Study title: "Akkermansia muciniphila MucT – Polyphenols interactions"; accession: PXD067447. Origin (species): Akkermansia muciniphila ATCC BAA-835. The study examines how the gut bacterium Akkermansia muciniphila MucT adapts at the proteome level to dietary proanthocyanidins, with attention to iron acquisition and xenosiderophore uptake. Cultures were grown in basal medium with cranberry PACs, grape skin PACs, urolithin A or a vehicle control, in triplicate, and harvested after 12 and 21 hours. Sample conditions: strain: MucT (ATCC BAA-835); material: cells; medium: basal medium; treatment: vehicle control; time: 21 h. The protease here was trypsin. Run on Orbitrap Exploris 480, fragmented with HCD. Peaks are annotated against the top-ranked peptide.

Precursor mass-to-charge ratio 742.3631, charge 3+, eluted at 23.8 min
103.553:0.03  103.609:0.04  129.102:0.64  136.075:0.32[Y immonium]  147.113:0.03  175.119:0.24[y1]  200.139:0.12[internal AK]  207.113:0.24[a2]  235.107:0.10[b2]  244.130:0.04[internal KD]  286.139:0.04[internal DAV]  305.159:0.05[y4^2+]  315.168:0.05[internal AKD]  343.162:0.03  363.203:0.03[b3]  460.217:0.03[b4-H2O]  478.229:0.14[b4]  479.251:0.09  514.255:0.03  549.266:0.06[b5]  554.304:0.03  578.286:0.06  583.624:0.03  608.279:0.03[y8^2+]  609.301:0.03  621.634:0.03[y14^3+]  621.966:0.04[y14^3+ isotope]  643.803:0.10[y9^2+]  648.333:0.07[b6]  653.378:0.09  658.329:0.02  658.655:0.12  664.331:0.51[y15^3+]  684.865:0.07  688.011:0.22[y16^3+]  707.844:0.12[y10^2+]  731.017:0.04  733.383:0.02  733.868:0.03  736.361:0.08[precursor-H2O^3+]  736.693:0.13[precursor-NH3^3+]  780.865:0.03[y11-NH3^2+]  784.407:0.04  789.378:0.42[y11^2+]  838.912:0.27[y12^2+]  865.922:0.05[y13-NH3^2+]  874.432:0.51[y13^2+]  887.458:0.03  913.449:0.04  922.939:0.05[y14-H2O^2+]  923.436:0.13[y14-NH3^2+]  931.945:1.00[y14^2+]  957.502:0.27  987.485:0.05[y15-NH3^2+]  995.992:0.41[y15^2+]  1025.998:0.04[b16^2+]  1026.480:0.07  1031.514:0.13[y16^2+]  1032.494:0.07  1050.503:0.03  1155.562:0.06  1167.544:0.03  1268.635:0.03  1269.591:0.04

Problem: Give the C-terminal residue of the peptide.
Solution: Arginine, R.

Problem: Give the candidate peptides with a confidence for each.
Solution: YAKDAVYKAWQYEYRDR - high, 99%